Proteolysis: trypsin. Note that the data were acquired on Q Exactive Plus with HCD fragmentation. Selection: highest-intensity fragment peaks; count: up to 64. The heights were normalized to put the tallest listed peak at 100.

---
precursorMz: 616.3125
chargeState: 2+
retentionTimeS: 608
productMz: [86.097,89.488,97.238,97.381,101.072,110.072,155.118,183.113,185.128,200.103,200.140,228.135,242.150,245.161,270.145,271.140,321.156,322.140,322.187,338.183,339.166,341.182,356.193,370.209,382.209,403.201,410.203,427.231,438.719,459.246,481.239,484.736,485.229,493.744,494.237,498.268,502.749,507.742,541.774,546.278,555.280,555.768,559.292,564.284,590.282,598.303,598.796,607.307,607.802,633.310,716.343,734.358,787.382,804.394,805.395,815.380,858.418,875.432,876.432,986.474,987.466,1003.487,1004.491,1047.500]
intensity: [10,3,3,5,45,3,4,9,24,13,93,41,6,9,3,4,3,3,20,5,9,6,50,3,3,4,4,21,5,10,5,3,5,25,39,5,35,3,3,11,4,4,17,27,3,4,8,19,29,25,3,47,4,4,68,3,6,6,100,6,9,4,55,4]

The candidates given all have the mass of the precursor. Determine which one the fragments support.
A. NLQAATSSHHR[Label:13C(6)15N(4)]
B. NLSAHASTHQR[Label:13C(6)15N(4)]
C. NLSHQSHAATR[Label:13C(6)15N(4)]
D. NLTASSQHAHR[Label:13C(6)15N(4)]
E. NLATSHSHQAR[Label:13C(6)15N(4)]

(A)

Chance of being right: 99%
Explained peaks:
L/I immonium	86.10
Q immonium	101.07
H immonium	110.07
y1	185.13
int. QA	200.10
a2	200.14
b2	228.14
int. LQ	242.15
int. QAA	271.14
y2	322.19
b3-H2O	338.18
b3-NH3	339.17
b3	356.19
y7++	403.20
b4-NH3	410.20
b4	427.23
y8++	438.72
y3	459.25
b5-NH3	481.24
y9-H2O++	493.74
y9-NH3++	494.24
b5	498.27
y9++	502.75
y4	546.28
y10++	559.29
precursor-H2O++	607.31
precursor-NH3++	607.80
y5	633.31
y6-H2O	716.34
y6	734.36
y7-H2O	787.38
y7	805.40
y8-H2O	858.42
y8	876.43
y9-H2O	986.47
y9-NH3	987.47
y9	1004.49
b10	1047.50